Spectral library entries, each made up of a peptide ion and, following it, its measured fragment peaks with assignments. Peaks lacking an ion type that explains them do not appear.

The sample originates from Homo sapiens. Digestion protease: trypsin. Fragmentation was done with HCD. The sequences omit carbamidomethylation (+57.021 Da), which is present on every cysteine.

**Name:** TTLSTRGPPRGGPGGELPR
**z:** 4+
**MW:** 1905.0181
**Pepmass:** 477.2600
peak_mz	I	annotation
102.055	24	imm(E)
175.107	150	a2
175.118	48	y1
185.092	35	b2-H2O
187.143	70	TL-CO internal
197.128	41	TL-H2O internal
203.102	83	b2
215.138	23	TL internal
255.144	72	y2-NH3
272.171	79	y2
363.199	41	y7^2
385.255	78	y3
501.942	44	y15^3
530.952	374	y16^3
546.798	35	y11^2
568.646	999	y17^3
571.317	26	y5
595.321	43	y12^2
602.329	519	y18^3
623.834	111	y13^2
628.339	51	y6
696.867	27	b15^2
717.386	37	b7
725.391	26	y7
743.896	63	y15-NH3^2
787.411	149	y16-NH3^2
839.434	53	y9
Estimated probability: 99%

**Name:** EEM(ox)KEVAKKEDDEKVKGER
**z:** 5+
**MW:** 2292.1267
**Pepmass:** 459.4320
peak_mz	I	annotation
102.054	200	a1
231.098	127	a2
282.498	72	y7^3
320.842	97	y8^3
358.726	104	y6^2
361.181	201	y3
388.120	88	b3-H2O
423.247	82	y7^2
444.904	60	y11^3
455.830	859	p-H2O^5
456.030	999	p-NH3^5
456.230	453	p-NH3^5 isotope
456.435	174	p-NH3^5 2nd isotope
480.761	168	y8^2
487.596	111	y12^3
489.280	91	y4
511.271	506	y13^3
516.215	71	b4-H2O
536.275	59	b9-H2O^2
544.305	184	y14^3
587.312	56	y15^3
593.789	62	y10-H2O^2
645.267	107	b5-H2O
Estimated probability: 99%